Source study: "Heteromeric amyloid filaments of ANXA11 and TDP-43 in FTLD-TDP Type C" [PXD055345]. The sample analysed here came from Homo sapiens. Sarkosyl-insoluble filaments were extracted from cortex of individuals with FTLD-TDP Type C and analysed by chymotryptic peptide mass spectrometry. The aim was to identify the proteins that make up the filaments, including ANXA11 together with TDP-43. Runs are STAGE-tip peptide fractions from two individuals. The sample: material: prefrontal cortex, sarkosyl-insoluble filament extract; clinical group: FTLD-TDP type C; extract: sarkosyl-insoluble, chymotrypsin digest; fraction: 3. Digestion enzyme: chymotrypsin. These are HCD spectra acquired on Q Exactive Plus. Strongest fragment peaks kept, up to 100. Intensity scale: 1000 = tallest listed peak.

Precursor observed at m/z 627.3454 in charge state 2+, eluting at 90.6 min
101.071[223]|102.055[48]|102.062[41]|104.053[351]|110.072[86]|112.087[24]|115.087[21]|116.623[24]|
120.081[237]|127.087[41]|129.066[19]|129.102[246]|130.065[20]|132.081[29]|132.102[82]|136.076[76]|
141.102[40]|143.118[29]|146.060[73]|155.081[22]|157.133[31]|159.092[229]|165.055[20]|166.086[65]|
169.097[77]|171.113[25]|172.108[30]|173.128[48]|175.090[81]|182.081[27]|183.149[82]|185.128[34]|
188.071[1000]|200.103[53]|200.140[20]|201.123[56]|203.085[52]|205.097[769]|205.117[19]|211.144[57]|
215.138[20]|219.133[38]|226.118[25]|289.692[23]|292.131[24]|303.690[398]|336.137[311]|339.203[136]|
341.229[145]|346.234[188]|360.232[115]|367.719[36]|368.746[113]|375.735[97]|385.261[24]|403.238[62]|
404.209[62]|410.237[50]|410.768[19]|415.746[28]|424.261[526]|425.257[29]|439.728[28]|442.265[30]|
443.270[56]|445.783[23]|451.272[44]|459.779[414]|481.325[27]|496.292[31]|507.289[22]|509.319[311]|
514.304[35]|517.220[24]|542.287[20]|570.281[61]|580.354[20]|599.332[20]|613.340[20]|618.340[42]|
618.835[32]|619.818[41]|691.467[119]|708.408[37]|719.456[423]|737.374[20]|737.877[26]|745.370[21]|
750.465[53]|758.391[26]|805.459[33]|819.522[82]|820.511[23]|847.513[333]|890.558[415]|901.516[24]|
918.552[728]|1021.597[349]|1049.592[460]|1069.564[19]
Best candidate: ALRPAPIQAMW
Match probability: 99%
Could also be: none
Molecular formula: C58H92N16O13S
Precursor mass error: +1.0 ppm
Matched intensity: 66%
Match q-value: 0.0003
Source protein: UDP-N-acetylglucosamine--peptide N-acetylglucosaminyltransferase 110 kDa subunit (OGT, O15294)
Species: Homo sapiens
Observed mass: 1252.676 Da
Residues whose order the peaks leave open: A1-L2, P4-A5
Peak identities:
* 205.097 = y1
* 336.137 = y2
* 745.370 = y6
* 1069.564 = y9
* 185.128 = b2
* 341.229 = b3
* 509.319 = b5
* 303.690 = b6++
* 719.456 = b7
* 360.232 = b7++
* 847.513 = b8
* 424.261 = b8++
* 918.552 = b9
* 459.779 = b9++
* 1049.592 = b10
* 517.220 = y4-H2O
* 415.746 = b8-NH3++
* 157.133 = a2
* 481.325 = a5
* 819.522 = a8
* 890.558 = a9
* 1021.597 = a10
* 618.340 = precursor-H2O++
* 618.835 = precursor-NH3++
* 141.102 = internal PA-CO
* 169.097 = internal PA
* 172.108 = internal QA-CO
* 175.090 = internal AM-CO
* 183.149 = internal PI-CO
* 200.103 = internal QA
* 203.085 = internal AM
* 211.144 = internal PI
* 339.203 = internal PIQ
* 410.237 = internal APIQ
* 507.289 = internal PAPIQ
* 101.071 = immonium Q
* 104.053 = immonium M
* 112.087 = immonium R-NH3
* 159.092 = immonium W